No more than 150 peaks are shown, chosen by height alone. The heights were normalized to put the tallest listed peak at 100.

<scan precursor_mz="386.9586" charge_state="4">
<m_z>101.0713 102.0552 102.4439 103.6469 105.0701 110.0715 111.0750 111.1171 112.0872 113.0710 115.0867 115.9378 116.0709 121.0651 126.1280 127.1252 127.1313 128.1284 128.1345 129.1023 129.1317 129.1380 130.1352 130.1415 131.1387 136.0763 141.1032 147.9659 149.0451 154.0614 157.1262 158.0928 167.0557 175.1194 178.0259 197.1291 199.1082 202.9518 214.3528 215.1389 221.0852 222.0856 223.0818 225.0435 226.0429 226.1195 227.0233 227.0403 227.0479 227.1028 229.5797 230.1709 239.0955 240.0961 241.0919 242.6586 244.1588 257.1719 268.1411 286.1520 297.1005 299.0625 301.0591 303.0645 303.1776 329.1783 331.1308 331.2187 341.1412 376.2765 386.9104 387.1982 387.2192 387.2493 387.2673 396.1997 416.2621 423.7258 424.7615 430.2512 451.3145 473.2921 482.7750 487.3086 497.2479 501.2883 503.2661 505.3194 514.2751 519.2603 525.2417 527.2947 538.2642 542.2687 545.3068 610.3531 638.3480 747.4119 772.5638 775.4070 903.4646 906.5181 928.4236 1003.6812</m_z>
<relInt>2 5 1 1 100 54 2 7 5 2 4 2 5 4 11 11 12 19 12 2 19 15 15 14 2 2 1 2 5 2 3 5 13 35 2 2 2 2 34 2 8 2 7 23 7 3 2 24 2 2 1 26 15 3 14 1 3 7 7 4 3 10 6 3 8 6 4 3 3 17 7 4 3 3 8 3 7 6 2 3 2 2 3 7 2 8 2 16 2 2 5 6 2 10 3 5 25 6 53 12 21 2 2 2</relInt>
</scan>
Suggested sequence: (+229.16)-EAAHHAGPELQR, almost certain
Modified residues: a TMT 6/10/11-plex tag on the N-terminus; Formula: C63[13C]4H106N21[15N]O20; Matched intensity: 43%; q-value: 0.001; Species: Homo sapiens; Order taken from the database: E1-A2
Fragment matches:
y(1)	175.1194
y(2)	303.1776
y(3)	416.2621
y(4)	545.3068
b(2)	430.2512
b(3)	501.2883
b(4)	638.3480
b(5)	775.4070
b(6)^2+	423.7258
b(7)	903.4646
y(1)-NH3	158.0928
y(2)-NH3	286.1520
y(4)-H2O	527.2947
a(1)	331.2187
a(3)	473.2921
a(4)	610.3531
a(5)	747.4119
int. AGP	226.1195
Imm-Q	101.0713
Imm-E	102.0552
Imm-H	110.0715
Imm-R-NH3	112.0872
whole tag	230.1709
reporter	126.1280
reporter	127.1252
reporter	127.1313
reporter	128.1284
reporter	128.1345
reporter	129.1317
reporter	129.1380
reporter	130.1352
reporter	130.1415
reporter	131.1387
Imm-H 13C	111.0750

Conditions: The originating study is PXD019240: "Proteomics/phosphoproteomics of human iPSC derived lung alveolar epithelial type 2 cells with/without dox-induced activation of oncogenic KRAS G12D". Sampled organism(s): Homo sapiens. Recorded for this sample: strain: iPSC line with NKX2-1 GFP and SFTPC tdTomato reporters; material: iPSC-derived alveolar epithelial type 2 cells; genotype: doxycycline-inducible KRAS G12D in AAVS1; extract: whole proteome; tmt mix: doxycycline vs vehicle. For digestion, trypsin was used. Data acquired on Q Exactive HF-X. Where isotope peaks gave a fragment's charge, it was converted to its singly charged m/z.